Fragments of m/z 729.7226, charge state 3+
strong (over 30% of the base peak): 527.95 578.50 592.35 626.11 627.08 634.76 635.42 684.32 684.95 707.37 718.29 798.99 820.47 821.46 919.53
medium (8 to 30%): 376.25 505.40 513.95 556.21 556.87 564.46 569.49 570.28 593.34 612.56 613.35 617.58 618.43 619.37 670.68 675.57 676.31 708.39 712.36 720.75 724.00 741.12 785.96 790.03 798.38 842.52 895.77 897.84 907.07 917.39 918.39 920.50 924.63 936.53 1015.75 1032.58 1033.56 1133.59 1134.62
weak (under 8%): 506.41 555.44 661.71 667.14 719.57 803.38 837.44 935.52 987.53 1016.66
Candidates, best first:
* (tmt)-DVAC(cam)GANHTLVLDSQ(deam)K(tmt): 0.99
Monoisotopic mass: 2186.1407 Da | Share of listed intensity explained: 44% | Protein match: Protein RCC2 (RCC2, Q9P258) | Residues: 334-349 | Organism: Homo sapiens | Measured neutral mass: 2186.146 Da | Residues the ladder does not order: D1-N7
Assignments: y1 = 376.25, y2 = 505.40, y2 M+1 = 506.41, b8++ = 527.95, b9-H2O++ = 569.49, b9++ = 578.50, y3 = 592.35, y3 M+1 = 593.34, b10++ = 634.76, b11++ = 684.32, y4 = 707.37, y4 M+1 = 708.39, y11-H2O++ = 719.57, prec-H2O+++ = 724.00, b12++ = 741.12, b13++ = 798.38, y5 = 820.47, y5 M+1 = 821.46, b7 = 917.39, y6 = 919.53, y6 M+1 = 920.50, y7 = 1032.58, y8 = 1133.59

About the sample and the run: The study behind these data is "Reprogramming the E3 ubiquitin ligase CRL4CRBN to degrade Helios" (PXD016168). Sample species: Homo sapiens. Conditions of this sample: run type: fraction series; strain: Jurkat; material: cells; health: T-cell acute lymphoblastic leukemia cell line; time: 4 hours; tmt channels: vehicle (DMSO) x3, ALV1 1 µM, ALV2 1 µM; fraction: 4. The protease here was trypsin. Measured on Orbitrap Fusion Lumos (CID). Fragment tolerance: 0.5 m/z.